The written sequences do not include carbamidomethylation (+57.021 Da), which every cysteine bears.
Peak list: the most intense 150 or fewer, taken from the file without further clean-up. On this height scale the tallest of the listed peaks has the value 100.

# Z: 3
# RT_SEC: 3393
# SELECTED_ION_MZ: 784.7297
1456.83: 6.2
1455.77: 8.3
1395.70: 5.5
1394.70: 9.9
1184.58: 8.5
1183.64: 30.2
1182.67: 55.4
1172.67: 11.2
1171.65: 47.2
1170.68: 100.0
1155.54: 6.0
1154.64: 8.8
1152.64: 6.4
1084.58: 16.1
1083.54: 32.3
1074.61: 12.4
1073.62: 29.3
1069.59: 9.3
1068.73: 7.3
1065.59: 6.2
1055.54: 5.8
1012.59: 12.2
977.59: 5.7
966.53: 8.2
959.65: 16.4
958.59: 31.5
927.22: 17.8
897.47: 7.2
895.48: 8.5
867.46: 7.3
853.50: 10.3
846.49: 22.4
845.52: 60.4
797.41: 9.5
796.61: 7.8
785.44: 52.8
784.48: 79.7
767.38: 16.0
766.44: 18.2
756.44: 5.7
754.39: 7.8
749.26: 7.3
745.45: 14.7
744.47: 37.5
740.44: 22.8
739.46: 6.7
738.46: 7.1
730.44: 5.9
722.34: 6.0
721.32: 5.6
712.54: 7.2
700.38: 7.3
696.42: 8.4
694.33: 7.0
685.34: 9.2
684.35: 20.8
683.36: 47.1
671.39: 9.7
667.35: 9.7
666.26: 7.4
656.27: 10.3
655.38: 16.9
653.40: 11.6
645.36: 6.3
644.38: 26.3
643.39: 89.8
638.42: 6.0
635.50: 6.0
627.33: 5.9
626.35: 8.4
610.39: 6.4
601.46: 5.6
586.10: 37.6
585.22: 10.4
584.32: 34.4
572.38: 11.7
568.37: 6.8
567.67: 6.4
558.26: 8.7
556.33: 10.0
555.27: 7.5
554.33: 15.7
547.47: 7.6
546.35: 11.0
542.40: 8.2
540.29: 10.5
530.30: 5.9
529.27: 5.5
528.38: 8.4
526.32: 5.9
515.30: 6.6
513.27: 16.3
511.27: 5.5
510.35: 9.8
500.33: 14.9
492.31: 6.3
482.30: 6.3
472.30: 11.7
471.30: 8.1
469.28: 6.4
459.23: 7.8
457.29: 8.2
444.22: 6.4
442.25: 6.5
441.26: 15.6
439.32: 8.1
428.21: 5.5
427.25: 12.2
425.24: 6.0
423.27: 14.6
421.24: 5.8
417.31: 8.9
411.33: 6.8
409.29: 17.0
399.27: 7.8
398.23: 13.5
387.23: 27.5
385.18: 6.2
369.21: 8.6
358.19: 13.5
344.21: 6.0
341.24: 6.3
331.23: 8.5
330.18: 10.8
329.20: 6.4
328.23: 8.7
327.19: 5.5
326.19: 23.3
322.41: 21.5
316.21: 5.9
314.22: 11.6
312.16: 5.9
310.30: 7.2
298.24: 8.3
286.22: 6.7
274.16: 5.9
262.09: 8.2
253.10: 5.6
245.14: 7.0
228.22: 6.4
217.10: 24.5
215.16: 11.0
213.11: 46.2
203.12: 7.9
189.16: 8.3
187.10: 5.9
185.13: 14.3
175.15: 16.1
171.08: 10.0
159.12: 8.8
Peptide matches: {"TDLGIPYHDAVPDLTTPELER": 0.99}
Modifications: none
Formula: C104H162N26O36
Calculated monoisotopic mass: 2351.1645 Da
Precursor mass error: +1.2 ppm
Intensity explained: 46%
Protein match: Uncharacterized protein (Tb05.29K2.760, Q57VV7)
Order not shown by the fragments: T1-D2, P6-H8, L19-E20
Assignments: y10 (1170.68), y5 (643.39), y7 (845.52), b11 (1182.67), y10 M+1 (1171.65), y10++ (586.10), y6 (744.47), b10 (1083.54), y8 (958.59), b11 M+1 (1183.64), y9 (1073.62), b4 (387.23), y5 M+1 (644.38), b2 (217.10), y7 M+1 (846.49), y5++ (322.41), y16++ (927.22), y8 M+1 (959.65), y1 (175.15), b10 M+1 (1084.58), b5 (500.33), y6 M+1 (745.45), y7++ (423.27), y9 M+1 (1074.61), b9 (1012.59), a5 (472.30), y4 (546.35), b3 (330.18), b13 (1394.70), y3 (417.31), b4-H2O (369.21), y5-NH3 or y11-H2O++ (626.35), y4-H2O (528.38), y13 (1455.77), a2 (189.16), b10++ (542.40), y19++ (1068.73), b8 (897.47), y2-H2O (286.22), y10-H2O (1152.64), b5-H2O (482.30), y13 M+1 (1456.83), b10-H2O (1065.59), y11++ (635.50), b13 M+1 (1395.70)

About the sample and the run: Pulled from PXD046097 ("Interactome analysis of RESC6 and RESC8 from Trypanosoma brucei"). The sample is from Trypanosoma brucei. Proteins were proteolysed with trypsin. The spectra come from Orbitrap Fusion Lumos, and fragmentation was by HCD. Expect fragment mass errors of up to 0.5 m/z.